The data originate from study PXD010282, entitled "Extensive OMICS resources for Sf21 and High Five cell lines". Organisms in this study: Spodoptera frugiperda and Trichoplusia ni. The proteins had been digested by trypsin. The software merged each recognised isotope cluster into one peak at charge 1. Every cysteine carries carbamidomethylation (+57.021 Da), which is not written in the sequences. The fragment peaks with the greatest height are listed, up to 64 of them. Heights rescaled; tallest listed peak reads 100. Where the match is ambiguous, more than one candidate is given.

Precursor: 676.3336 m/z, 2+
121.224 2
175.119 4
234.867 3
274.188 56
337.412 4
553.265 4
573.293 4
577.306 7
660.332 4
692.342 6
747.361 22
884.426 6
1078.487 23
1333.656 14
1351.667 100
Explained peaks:
- 1351.667: parent
- 274.188: y2
- 1078.487: b10
- 747.361: y7
- 692.342: b6
- 884.426: y8
- 660.332: y6
- 573.293: y5
- 175.119: y1
First choice: [Gln->pyro-Glu]-QKLDHSSPSDVR
Confidence: secure
Mods: cyclisation to pyroglutamate on the N-terminus
Calculated mass: 1350.6528 Da
Precursor mass error: -0.1 ppm
Matched intensity: 87%
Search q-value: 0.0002
Protein match: Serine protease K12H4.7 (LOC113496074, A0A7E5VRR0)
Residues: 52-63
Taxon: Trichoplusia ni
Neutral mass: 1350.653 Da
Order not fixed by the main ion series: Q1-D4, P8-D10